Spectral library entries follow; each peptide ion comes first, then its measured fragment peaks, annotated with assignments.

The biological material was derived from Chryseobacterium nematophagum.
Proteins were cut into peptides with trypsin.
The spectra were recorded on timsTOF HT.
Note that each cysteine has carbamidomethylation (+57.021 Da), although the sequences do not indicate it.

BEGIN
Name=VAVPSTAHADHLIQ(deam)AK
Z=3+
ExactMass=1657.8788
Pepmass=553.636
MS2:
329.1796	75
339.1653	37
347.1915	41 (y3)
348.2010	36
357.1805	27 (internal PSTA)
451.7211	36
464.2456	56
465.7267	88
494.2378	28 (internal PSTAH)
497.2677	32
505.2956	33
505.7312	29
516.2884	40
524.7804	29
528.7806	41
549.5308	31
564.2819	42
565.2743	39 (internal PSTAHA)
573.3586	39 (y5)
573.3682	39
593.2855	38
599.3795	43
622.3115	41
636.3320	29
637.8320	39 (y12-18^2)
651.8270	47
661.2805	36
666.3593	31
672.3465	40
677.8511	55
680.3062	37
686.3702	34
695.8508	80
700.3624	33
708.8758	28
710.4252	137 (y6)
711.4125	29
728.4893	29
745.3733	37
745.4102	41 (b8-18)
780.4117	29 (y15^2)
817.3608	202
825.4461	94 (y7)
832.4154	39
878.4701	30 (y8-18)
896.4932	107 (y8)
915.4747	42
930.4377	62
931.4880	43
933.4286	29
1033.5121	32
1033.5414	227 (y9)
1043.5283	111
1043.5432	34
1104.6011	75 (y10)
1105.5206	64
1105.6241	49
1106.5801	80
1172.5731	155
1205.6370	113 (y11)
1292.6647	224 (y12)
1389.7207	999 (y13)
1488.7808	131 (y14)
1559.8666	38
END
Probability: 95%

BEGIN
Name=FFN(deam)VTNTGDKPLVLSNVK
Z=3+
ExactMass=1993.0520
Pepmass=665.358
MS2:
267.1487	76 (a2)
295.1415	20
295.1456	19 (b2)
409.1845	16
410.1718	65 (b3)
447.2575	25 (y4)
480.2595	20
481.2451	13
560.3389	34 (y5)
610.3560	10
617.2863	17
659.4100	24 (y6)
659.6825	14 (prec-17^3)
659.6946	28
692.8931	44 (y13^2)
703.2885	11
784.4365	16 (y15-17^2)
869.5467	75 (y8)
870.5348	18
914.9886	11 (y17-18^2)
926.4880	13
997.6428	14 (y9)
1111.6656	11
1169.6919	33 (y11)
1270.7393	66 (y12)
1366.7609	14 (y13-18)
1384.7758	89 (y13)
1468.8110	19 (y14-17)
1485.8240	353 (y14)
1485.8325	97
1584.8954	179 (y15)
1681.9054	84 (y16-18)
1699.9271	999 (y16)
1828.9662	14
1828.9928	19 (y17-18)
1846.9982	277 (y17)
1850.0138	11
1855.9766	28
1994.0101	22
1994.0620	98 (prec)
END
Probability: 95%